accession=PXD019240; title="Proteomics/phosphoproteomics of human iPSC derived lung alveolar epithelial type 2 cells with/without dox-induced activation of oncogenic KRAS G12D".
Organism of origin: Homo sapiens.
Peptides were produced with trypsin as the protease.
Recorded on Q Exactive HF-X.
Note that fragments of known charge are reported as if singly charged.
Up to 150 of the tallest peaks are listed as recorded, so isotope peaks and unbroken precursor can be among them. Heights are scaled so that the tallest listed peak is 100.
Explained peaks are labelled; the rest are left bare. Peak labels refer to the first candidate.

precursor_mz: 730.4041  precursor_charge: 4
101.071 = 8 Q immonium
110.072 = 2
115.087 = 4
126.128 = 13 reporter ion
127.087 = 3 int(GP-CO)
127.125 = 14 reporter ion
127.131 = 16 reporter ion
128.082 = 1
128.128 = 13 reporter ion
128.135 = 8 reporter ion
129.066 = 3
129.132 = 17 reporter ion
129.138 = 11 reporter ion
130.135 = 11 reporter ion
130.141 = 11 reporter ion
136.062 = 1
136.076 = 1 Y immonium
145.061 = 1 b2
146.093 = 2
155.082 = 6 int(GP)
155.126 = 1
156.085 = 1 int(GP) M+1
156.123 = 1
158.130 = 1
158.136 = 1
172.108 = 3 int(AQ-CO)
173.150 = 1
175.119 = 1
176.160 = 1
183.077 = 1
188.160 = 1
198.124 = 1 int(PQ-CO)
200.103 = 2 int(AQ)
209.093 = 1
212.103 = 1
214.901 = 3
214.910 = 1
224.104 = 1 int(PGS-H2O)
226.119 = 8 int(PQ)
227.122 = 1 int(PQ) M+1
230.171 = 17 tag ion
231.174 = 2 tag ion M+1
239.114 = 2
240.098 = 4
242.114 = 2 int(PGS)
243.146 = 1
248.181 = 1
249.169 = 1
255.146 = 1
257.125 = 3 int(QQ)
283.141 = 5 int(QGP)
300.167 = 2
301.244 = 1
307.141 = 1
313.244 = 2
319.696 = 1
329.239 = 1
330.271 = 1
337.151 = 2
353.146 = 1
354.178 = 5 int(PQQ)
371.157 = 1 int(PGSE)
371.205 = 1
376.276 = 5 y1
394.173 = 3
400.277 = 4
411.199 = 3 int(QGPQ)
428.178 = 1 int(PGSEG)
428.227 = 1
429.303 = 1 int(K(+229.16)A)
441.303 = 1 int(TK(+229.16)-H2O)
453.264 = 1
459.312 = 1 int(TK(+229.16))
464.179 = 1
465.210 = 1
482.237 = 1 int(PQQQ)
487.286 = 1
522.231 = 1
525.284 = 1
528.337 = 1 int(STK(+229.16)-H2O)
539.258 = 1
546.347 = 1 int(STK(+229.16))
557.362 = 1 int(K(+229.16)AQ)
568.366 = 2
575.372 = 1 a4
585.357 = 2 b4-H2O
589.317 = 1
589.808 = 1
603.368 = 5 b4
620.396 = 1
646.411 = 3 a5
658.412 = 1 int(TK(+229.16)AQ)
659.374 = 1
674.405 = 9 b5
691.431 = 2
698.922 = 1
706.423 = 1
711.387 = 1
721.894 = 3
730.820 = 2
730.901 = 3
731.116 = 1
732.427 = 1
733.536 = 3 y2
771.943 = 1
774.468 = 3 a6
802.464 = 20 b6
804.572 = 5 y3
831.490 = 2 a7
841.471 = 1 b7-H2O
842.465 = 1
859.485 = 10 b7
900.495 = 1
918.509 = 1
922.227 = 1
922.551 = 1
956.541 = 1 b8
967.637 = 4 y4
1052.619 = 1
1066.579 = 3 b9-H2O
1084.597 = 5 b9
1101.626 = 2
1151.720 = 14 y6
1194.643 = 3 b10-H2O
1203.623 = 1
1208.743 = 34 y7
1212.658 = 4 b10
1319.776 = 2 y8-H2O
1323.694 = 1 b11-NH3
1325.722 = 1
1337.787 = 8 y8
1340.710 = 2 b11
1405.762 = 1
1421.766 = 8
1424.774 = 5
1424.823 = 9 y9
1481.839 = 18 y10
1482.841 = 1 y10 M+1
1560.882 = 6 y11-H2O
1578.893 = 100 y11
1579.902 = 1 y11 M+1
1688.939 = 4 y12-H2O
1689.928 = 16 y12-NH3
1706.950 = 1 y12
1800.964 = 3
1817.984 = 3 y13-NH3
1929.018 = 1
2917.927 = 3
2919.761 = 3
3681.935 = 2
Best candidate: GSTK(+229.16)AQGPQQQPGSEGPSYAK(+229.16)K(+229.16)
Chance of being right: 99%
Formula: C118[13C]12H211N32[15N]3O40 | Theoretical neutral mass: 2917.5866 Da | Precursor error: +0.2 ppm | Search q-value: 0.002 | Species: Homo sapiens | Observed mass: 2917.587 Da